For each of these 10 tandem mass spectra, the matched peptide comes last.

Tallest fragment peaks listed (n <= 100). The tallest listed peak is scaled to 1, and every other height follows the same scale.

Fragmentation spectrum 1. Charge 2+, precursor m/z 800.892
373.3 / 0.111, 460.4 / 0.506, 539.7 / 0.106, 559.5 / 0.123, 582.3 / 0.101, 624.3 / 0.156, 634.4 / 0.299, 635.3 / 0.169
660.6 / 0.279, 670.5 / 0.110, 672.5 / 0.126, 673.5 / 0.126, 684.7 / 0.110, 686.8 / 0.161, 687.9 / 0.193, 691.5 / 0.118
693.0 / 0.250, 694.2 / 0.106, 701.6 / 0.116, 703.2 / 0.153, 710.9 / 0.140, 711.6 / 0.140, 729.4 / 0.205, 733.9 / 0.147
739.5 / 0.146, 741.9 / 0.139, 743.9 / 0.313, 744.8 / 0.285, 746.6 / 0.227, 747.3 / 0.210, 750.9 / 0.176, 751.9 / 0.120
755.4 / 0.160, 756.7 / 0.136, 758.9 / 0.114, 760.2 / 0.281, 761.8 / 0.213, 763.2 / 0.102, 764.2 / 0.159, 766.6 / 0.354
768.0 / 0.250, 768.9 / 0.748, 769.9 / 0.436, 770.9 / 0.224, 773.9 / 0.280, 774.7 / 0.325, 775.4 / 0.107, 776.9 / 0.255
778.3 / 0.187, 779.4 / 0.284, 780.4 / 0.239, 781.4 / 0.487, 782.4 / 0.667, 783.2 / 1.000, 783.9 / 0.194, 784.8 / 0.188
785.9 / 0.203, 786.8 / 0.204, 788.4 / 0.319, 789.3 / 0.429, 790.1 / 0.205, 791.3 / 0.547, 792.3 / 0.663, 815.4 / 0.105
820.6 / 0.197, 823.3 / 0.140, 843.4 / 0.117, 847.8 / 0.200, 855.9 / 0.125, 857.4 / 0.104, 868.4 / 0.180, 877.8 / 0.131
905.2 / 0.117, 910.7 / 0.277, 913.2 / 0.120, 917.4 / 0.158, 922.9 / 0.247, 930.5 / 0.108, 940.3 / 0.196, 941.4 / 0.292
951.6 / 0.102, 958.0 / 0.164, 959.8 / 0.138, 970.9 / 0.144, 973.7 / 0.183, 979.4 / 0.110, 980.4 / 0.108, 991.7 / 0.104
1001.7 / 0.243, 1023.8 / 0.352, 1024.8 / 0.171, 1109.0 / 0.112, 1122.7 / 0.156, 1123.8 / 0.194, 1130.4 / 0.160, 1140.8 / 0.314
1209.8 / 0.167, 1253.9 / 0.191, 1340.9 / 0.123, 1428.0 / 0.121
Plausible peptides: {"M[Oxidation]ISTELEFQAM[Oxidation]LR": "highly likely"}
Elemental formula: C68H113N17O23S2
Calculated mass: 1599.7637 Da
Residues the ladder does not order: M1-I2, T4-E5, Q9-R13
Assignments:
634.4  y5
781.4  y6
910.7  y7
1023.8  y8
1253.9  y10
1340.9  y11
691.5  b6
820.6  b7
792.3  p-H2O²⁺
1024.8  y8 iso1

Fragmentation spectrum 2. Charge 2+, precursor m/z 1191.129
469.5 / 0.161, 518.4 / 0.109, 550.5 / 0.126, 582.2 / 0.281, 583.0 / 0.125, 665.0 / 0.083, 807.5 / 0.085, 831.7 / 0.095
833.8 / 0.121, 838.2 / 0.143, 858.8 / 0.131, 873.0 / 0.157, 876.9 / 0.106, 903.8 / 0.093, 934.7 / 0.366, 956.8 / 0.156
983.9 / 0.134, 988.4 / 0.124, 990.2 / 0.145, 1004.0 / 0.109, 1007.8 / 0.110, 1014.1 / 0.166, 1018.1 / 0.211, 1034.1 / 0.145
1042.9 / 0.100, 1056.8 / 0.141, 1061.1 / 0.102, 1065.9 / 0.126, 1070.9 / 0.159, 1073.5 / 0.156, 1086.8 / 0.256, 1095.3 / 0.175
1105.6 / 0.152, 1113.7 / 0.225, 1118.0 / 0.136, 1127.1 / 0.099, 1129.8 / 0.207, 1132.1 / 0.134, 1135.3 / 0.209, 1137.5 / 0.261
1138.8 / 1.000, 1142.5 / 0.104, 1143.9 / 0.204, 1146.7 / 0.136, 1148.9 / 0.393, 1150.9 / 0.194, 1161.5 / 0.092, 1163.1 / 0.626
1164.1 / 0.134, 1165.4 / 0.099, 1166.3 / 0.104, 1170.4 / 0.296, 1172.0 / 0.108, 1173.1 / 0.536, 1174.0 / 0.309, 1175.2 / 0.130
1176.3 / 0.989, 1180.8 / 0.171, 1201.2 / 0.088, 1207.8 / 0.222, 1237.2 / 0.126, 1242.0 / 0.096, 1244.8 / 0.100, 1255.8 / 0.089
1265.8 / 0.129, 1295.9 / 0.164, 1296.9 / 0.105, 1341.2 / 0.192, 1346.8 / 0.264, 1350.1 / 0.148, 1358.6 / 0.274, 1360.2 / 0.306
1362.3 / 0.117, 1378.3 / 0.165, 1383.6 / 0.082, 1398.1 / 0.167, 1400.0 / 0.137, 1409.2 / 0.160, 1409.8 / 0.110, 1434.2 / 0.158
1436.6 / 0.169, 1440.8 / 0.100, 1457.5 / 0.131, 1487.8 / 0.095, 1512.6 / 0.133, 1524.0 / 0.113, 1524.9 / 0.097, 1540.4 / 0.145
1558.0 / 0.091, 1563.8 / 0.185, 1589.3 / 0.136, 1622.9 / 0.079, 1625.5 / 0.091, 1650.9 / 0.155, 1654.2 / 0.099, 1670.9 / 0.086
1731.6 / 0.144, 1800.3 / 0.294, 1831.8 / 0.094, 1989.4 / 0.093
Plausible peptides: {"[Acetyl]-AELLLFEDIFTITGIDTDGKK": "highly likely"}
Elemental formula: C109H173N23O36
Calculated mass: 2380.2414 Da
Organism: Selaginella moellendorffii
Residues the ladder does not order: A1-L4, F6-E7, D8-I9, T11-I12, G14-K21
Assignments:
833.8  y8
934.7  y9
1148.9  y11
1295.9  y12
1524.0  y14
1800.3  y16
469.5  b4
858.8  b7
1086.8  b9
1296.9  y12 iso1
1524.9  y14 iso1

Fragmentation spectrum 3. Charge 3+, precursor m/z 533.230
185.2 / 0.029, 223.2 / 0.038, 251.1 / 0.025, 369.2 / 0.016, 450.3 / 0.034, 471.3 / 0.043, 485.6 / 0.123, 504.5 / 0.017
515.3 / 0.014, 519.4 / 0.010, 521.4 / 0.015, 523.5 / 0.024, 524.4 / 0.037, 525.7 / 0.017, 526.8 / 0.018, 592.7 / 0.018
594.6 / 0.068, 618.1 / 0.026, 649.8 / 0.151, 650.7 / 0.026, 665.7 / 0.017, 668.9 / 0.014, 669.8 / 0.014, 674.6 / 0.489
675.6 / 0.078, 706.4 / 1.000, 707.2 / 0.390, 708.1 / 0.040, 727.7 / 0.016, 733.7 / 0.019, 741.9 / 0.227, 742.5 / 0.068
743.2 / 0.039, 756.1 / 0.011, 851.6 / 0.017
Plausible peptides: {"SYC[Carbamidomethyl]MDILSSNHDR": "highly likely"}
Elemental formula: C64H100N20O24S2
Calculated mass: 1596.6661 Da
Residues the ladder does not order: S1-Y2, M4-D5, I6-S8, S9-R13
Assignments:
471.3  y8²⁺
594.6  y10²⁺
674.6  y11²⁺
251.1  b2
485.6  b8²⁺
223.2  a2

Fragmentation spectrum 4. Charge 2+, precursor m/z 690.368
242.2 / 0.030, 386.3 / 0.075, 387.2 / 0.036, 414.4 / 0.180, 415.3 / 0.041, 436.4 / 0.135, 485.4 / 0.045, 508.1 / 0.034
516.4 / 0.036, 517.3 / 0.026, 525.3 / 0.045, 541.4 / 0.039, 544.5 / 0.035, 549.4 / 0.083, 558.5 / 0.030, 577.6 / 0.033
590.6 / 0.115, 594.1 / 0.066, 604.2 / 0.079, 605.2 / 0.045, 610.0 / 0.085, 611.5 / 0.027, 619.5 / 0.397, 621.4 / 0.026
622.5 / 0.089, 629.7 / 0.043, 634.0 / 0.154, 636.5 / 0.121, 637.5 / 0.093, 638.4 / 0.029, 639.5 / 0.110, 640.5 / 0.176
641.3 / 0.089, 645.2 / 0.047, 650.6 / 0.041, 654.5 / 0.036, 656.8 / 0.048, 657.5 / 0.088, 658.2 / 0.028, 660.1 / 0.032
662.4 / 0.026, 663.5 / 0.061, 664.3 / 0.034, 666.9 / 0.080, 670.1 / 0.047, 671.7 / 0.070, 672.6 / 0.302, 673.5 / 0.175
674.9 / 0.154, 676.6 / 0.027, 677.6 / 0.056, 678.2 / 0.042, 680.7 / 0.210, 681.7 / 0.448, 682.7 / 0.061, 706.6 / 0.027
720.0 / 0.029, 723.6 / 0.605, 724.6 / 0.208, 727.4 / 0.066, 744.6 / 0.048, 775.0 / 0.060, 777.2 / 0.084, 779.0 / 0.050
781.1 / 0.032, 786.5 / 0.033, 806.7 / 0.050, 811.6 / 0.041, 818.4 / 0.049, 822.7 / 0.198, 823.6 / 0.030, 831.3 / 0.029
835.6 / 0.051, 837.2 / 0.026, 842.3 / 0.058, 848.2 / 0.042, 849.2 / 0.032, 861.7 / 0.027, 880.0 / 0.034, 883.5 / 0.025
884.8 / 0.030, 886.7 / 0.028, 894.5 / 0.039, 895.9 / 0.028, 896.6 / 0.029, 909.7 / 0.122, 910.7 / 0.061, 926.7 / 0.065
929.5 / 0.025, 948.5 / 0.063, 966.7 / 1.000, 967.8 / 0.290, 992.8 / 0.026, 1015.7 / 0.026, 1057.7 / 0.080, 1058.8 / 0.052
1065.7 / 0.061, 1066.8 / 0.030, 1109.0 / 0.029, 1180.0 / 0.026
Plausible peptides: {"ISNVGSVSSLNFR": "almost certain"}
Elemental formula: C59H98N18O20
Calculated mass: 1378.7205 Da
Residues the ladder does not order: F12-R13
Assignments:
436.4  y3
549.4  y4
636.5  y5
723.6  y6
822.7  y7
909.7  y8
966.7  y9
1065.7  y10
590.6  y11²⁺
634.0  y12²⁺
414.4  b4
558.5  b6
657.5  b7
744.6  b8
1058.8  b11
619.5  y5-NH3
541.4  b6-NH3
639.5  b7-H2O
640.5  b7-NH3
926.7  b10-H2O
681.7  p-H2O²⁺
415.3  b4 iso1
641.3  b7-NH3 iso1
724.6  y6 iso1
823.6  y7 iso1
910.7  y8 iso1
967.8  y9 iso1
1066.8  y10 iso1

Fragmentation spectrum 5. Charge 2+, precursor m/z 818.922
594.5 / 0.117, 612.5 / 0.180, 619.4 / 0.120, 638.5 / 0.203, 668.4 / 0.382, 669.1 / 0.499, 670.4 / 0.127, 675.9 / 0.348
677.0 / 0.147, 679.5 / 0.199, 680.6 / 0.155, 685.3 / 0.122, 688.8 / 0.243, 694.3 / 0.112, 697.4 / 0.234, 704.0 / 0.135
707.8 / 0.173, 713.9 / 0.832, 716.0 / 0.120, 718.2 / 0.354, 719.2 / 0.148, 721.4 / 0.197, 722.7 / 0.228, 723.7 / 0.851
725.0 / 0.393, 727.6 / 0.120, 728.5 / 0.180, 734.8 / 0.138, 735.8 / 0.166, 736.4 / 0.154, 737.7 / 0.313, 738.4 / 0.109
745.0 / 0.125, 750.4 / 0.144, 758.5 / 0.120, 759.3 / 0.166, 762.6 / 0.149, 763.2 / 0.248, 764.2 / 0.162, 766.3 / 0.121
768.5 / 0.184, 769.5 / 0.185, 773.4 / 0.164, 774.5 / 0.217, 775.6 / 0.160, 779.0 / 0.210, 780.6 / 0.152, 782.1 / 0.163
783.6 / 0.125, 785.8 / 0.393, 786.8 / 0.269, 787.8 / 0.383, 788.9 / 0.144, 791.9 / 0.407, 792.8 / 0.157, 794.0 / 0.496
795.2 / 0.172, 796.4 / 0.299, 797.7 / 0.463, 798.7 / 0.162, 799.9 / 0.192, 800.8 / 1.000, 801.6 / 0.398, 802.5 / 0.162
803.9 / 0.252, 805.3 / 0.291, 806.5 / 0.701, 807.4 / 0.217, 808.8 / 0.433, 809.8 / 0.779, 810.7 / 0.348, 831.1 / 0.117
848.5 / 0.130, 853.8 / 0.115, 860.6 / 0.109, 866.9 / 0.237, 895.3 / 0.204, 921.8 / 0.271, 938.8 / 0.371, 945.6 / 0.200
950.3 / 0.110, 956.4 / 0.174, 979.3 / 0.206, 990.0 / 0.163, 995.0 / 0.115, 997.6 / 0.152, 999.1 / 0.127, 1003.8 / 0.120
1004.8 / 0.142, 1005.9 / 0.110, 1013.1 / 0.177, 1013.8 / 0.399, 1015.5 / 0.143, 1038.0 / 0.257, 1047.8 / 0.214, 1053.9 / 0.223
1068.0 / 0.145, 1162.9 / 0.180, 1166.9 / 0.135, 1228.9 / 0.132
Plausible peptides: {"YSIGYDNVLHSIQK": "highly likely"}
Elemental formula: C74H113N19O23
Calculated mass: 1635.8257 Da
Organism: Selaginella moellendorffii
Residues the ladder does not order: S2-D6, N7-L9, H10-K14
Assignments:
612.5  y5
938.8  y8
737.7  y13²⁺
809.8  p-H2O²⁺

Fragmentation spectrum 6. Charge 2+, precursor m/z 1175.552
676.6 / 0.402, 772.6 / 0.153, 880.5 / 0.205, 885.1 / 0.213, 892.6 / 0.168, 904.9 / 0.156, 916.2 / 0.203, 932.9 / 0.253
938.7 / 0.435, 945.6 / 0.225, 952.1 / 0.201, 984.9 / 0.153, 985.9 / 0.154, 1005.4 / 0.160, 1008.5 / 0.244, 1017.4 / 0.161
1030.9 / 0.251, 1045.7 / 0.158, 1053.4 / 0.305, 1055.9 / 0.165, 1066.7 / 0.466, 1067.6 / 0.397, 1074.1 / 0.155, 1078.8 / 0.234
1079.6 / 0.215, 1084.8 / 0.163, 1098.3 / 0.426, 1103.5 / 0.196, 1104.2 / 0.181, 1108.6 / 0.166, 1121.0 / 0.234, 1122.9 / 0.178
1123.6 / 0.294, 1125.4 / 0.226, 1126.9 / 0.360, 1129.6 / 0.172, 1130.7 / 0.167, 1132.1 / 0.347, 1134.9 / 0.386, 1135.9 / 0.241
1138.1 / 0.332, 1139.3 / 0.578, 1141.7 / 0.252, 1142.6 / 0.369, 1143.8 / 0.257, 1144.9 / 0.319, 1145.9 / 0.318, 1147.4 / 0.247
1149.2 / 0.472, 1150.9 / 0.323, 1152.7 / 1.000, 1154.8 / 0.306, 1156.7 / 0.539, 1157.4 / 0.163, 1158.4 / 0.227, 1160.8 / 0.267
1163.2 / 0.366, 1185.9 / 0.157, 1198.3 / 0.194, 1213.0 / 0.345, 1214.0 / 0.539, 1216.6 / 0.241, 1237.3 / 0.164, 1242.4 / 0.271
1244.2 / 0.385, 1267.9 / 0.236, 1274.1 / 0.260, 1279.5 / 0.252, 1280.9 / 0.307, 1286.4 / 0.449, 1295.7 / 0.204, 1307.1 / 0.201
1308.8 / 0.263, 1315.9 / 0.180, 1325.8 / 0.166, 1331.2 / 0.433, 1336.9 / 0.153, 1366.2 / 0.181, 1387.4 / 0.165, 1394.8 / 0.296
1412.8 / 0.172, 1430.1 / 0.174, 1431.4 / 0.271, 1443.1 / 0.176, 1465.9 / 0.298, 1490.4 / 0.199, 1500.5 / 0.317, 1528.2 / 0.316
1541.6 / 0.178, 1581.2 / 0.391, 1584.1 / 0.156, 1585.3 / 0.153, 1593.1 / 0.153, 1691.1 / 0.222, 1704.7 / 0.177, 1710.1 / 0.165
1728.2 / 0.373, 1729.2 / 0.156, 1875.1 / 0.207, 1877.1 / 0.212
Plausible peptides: {"LFGASFFDANLTGADFSDADLR": "almost certain"}
Elemental formula: C106H152N26O35
Calculated mass: 2349.0913 Da
Residues the ladder does not order: L1-F2, A4-S5, L11-T12, G13-A14, D15-F16, S17-D18, A19-R22
Assignments:
676.6  y6
938.7  y8
1066.7  y10
1280.9  y12
1394.8  y13
1465.9  y14
1581.2  y15
1728.2  y16
1875.1  y17
1017.4  y19²⁺
1045.7  y20²⁺
1412.8  b14
1877.1  b18
1710.1  y16-H2O
1267.9  b12-NH3
1067.6  y10 iso1
1729.2  y16 iso1

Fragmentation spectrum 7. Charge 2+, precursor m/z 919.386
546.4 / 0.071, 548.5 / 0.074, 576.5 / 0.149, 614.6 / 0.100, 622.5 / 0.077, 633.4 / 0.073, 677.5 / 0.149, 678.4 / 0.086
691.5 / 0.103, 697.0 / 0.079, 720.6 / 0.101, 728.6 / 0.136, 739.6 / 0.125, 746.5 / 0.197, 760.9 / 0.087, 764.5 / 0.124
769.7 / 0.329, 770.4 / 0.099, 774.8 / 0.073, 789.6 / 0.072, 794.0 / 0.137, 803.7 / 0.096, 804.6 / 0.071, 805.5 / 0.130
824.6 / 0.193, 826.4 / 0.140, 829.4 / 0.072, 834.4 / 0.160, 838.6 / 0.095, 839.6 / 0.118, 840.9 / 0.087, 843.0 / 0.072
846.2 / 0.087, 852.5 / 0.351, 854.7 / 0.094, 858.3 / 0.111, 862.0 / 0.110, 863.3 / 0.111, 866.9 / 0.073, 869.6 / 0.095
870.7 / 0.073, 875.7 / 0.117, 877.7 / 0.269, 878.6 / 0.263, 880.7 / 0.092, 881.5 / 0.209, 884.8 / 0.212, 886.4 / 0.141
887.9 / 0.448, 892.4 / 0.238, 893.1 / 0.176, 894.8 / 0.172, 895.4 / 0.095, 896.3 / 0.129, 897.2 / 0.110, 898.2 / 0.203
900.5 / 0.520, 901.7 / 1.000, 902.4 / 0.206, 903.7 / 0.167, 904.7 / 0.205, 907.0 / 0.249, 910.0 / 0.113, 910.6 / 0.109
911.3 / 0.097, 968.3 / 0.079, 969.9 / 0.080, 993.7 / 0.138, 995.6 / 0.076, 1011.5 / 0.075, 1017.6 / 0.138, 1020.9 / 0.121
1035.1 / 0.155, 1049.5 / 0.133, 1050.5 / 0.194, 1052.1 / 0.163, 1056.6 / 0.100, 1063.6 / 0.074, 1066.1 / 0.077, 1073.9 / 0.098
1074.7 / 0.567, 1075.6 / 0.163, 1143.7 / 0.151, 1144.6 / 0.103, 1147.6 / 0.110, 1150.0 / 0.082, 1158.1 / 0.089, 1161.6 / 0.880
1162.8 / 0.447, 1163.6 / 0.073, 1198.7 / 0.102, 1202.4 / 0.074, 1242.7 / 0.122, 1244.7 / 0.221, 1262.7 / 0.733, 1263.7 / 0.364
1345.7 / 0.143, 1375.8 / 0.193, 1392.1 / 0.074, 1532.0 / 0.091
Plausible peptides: {"GIEYLTSGTM[Oxidation]M[Oxidation]EGEC[Carbamidomethyl]K": "almost certain"}
Elemental formula: C74H120N18O30S3
Calculated mass: 1836.7580 Da
Residues the ladder does not order: G1-Y4, T9-M10, E12-E14, C15-K16
Assignments:
622.5  y5
769.7  y6
1017.6  y8
1074.7  y9
1161.6  y10
1262.7  y11
1375.8  y12
576.5  b5
677.5  b6
764.5  b7
1532.0  b14
1056.6  y9-H2O
746.5  b7-H2O
904.7  b9-H2O
1198.7  b11-H2O
548.5  a5
910.6  p-H2O²⁺
678.4  b6 iso1
1075.6  y9 iso1
1162.8  y10 iso1
1263.7  y11 iso1

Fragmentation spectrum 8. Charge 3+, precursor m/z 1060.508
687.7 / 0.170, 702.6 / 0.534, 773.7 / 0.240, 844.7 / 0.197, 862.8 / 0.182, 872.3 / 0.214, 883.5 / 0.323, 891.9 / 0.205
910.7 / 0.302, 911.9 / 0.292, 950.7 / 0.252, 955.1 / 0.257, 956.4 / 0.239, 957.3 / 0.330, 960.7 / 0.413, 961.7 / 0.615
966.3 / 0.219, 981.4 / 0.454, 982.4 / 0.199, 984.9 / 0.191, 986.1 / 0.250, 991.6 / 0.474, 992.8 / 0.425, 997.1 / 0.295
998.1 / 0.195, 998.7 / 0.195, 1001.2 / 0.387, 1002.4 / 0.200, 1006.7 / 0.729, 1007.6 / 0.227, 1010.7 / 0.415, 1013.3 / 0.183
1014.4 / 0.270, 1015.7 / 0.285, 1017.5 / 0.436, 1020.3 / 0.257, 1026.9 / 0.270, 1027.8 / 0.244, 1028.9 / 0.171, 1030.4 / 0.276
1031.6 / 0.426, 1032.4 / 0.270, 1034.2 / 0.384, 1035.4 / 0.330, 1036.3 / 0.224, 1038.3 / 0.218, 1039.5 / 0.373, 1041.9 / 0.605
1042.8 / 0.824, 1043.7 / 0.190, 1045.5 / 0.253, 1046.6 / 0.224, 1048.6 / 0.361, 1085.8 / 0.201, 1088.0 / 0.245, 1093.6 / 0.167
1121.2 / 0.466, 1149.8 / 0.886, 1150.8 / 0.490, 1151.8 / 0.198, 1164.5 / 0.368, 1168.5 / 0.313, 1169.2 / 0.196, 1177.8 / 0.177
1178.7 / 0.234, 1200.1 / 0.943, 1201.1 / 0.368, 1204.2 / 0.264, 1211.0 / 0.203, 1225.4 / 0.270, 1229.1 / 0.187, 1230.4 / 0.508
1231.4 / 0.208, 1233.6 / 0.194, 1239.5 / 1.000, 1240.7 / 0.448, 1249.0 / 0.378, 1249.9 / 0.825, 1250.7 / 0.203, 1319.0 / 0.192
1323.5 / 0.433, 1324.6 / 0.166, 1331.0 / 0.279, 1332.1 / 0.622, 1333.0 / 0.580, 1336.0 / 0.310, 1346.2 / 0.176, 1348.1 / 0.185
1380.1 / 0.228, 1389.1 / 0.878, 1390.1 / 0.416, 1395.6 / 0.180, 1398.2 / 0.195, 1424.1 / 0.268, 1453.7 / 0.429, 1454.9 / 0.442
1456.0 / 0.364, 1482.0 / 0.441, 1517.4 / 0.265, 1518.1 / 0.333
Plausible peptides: {"SQGLEAEFHELDVSSSQSVSAM[Oxidation]AAWLQQK": "almost certain"}
Elemental formula: C136H211N37O49S
Calculated mass: 3178.4877 Da
Organism: Selaginella moellendorffii
Residues the ladder does not order: S1-E10, L11-Q17, S20-A21, W25-Q28
Assignments:
702.6  y5
773.7  y6
844.7  y7
991.6  y8
1149.8  y10
1249.0  y11
1336.0  y12
1026.9  y19²⁺
1204.2  b23²⁺
1517.4  b28²⁺
1150.8  y10 iso1

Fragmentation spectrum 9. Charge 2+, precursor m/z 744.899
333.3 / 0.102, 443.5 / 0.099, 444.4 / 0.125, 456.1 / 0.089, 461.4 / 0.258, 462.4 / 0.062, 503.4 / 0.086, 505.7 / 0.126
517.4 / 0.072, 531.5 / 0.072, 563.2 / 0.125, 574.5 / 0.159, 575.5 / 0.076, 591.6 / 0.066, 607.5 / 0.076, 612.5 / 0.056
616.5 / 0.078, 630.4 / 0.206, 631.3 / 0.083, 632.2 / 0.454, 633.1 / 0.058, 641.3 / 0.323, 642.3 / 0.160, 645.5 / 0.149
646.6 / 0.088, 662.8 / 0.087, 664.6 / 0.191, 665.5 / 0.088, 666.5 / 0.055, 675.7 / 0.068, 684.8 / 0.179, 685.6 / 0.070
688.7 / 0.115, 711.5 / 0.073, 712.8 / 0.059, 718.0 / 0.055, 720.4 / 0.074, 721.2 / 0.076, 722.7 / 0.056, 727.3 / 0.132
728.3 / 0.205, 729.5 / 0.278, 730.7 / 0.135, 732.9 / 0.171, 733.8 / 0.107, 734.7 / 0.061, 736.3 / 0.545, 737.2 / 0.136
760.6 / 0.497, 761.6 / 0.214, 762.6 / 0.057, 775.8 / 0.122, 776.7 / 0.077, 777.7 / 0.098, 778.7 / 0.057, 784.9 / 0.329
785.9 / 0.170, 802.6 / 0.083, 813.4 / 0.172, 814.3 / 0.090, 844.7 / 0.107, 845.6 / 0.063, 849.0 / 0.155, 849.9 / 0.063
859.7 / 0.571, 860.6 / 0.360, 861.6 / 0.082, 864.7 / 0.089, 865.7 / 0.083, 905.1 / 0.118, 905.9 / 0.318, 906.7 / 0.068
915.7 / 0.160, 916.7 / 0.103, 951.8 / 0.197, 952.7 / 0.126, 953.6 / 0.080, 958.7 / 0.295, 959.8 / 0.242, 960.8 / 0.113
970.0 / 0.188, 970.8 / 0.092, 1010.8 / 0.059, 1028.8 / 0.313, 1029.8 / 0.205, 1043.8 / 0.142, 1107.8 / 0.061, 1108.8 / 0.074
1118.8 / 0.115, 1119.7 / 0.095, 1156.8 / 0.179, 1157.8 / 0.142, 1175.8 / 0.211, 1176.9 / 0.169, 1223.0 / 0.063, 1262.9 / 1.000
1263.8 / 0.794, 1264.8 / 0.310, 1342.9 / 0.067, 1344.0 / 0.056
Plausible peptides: {"IISGC[Carbamidomethyl]VVDAIQWK": "almost certain"}
Elemental formula: C67H109N17O19S
Calculated mass: 1487.7806 Da
Residues the ladder does not order: none
Assignments:
333.3  y2
461.4  y3
574.5  y4
645.5  y5
760.6  y6
859.7  y7
958.7  y8
1118.8  y9
1175.8  y10
1262.9  y11
632.2  y11²⁺
688.7  y12²⁺
531.5  b5
630.4  b6
729.5  b7
844.7  b8
915.7  b9
1028.8  b10
1156.8  b11
1342.9  b12
443.5  y3-H2O
444.4  y3-NH3
612.5  b6-H2O
711.5  b7-H2O
1010.8  b10-H2O
503.4  a5
736.3  p-H2O²⁺
462.4  y3 iso1
575.5  y4 iso1
631.3  b6 iso1
761.6  y6 iso1
845.6  b8 iso1
860.6  y7 iso1
916.7  b9 iso1
1029.8  b10 iso1
1119.7  y9 iso1
1157.8  b11 iso1
1176.9  y10 iso1
1263.8  y11 iso1
1344.0  b12 iso1

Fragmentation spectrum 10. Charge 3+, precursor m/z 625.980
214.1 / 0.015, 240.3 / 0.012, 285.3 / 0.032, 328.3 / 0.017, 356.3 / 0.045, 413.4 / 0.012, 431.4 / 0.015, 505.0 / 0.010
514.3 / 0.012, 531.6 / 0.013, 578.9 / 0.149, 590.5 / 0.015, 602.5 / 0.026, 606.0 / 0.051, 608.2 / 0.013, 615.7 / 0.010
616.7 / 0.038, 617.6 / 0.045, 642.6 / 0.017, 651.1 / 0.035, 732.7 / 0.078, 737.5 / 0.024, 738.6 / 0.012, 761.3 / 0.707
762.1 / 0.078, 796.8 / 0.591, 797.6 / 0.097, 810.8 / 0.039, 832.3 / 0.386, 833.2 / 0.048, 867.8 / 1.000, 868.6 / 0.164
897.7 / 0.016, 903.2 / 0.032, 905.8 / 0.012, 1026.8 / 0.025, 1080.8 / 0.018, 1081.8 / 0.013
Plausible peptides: {"AAAAAGYAEWDAELNKPK": "highly likely"}
Elemental formula: C84H126N22O27
Calculated mass: 1874.9163 Da
Residues the ladder does not order: A8-K18
Assignments:
651.1  y11²⁺
732.7  y12²⁺
761.3  y13²⁺
796.8  y14²⁺
832.3  y15²⁺
867.8  y16²⁺
578.9  y16³⁺
903.2  y17²⁺
602.5  y17³⁺
285.3  b4
356.3  b5

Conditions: Sample from Selaginella moellendorffii. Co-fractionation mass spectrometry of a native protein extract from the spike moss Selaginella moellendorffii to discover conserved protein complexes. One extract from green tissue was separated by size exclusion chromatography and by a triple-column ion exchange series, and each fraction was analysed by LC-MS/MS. Proteolysis: trypsin. MS instrument: Orbitrap Fusion Lumos. The fragment scans are low resolution (about ±0.5 m/z).